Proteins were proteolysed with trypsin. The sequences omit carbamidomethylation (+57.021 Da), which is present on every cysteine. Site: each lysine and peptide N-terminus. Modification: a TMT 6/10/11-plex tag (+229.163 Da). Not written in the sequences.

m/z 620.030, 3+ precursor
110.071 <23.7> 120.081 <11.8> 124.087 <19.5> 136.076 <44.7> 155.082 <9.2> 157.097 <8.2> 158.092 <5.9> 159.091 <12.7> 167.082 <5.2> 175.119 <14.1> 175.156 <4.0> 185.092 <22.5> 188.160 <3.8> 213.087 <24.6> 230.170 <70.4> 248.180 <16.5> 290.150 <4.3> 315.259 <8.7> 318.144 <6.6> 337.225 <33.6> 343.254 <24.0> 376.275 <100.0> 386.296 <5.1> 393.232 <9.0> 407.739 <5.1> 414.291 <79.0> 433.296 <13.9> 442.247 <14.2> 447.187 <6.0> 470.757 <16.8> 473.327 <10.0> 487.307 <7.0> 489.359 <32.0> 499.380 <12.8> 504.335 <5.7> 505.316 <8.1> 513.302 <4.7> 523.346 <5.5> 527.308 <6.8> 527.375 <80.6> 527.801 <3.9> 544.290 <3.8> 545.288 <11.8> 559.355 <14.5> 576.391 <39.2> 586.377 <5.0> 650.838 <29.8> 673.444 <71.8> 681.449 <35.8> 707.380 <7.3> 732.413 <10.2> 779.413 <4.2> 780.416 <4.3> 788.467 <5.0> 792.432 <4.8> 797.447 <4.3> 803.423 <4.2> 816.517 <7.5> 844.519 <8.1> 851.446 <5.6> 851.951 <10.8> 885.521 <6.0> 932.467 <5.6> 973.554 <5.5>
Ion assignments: 136.08 imm. Y | 155.08 int(PG) | 157.10 int(PS-CO) | 167.08 int(PS-H2O) | 185.09 int(PS) | 213.09 int(PD) | 230.17 tag ion | 315.26 a1 | 318.14 int(PGY) | 337.23 y4²⁺ | 343.25 b1 | 376.28 y1 | 386.30 a2 | 414.29 b2 | 447.19 int(PGYE) | 489.36 y2 | 499.38 a3 | 527.38 b3 | 576.39 y3 | 673.44 y4 | 681.45 b5 | 788.47 y5 | 816.52 a6 | 844.52 b6 | 885.52 y6 | 973.55 b7
Proposed peptides:
- IAIPGYEPDPSIK (99%)
Formula: C81[13C]8H142N16[15N]2O24
Calculated monoisotopic mass: 1857.0653 Da
Share of listed intensity explained: 68%
Bond coverage: 11 of 12
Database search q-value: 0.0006
Measured neutral mass: 1857.068 Da
Stretches of unproven order: P4-G5
Probably co-isolated: SNNIRIEEDLLGTR/3 at m/z 620.34, with 175.12 y1 | 545.29 b3 | 559.36 y5 | 803.42 y7 | 932.47 y8